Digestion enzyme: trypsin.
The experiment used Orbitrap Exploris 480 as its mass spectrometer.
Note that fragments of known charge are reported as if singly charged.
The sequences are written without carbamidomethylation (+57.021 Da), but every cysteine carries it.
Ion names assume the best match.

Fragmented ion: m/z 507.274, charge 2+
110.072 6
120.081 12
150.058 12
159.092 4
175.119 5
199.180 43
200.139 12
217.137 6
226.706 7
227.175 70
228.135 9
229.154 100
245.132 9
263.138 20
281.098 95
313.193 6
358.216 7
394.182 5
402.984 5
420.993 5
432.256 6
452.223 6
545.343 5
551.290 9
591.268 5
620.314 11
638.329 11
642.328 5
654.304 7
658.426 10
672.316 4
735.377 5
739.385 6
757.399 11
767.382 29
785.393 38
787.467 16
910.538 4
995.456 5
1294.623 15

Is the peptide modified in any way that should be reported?
No.

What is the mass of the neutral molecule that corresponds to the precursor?
1012.533 Da, the result of (m/z minus 1.00728) times 2.

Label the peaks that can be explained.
[(110.072, "imm. H"), (120.081, "imm. F"), (200.139, "a2"), (228.135, "b2"), (229.154, "y2"), (452.223, "b4"), (551.290, "b5"), (620.314, "b6-H2O"), (638.329, "b6"), (757.399, "a7"), (767.382, "b7-H2O"), (785.393, "b7")]

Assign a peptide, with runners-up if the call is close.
{"INSHVSFPL": 0.99}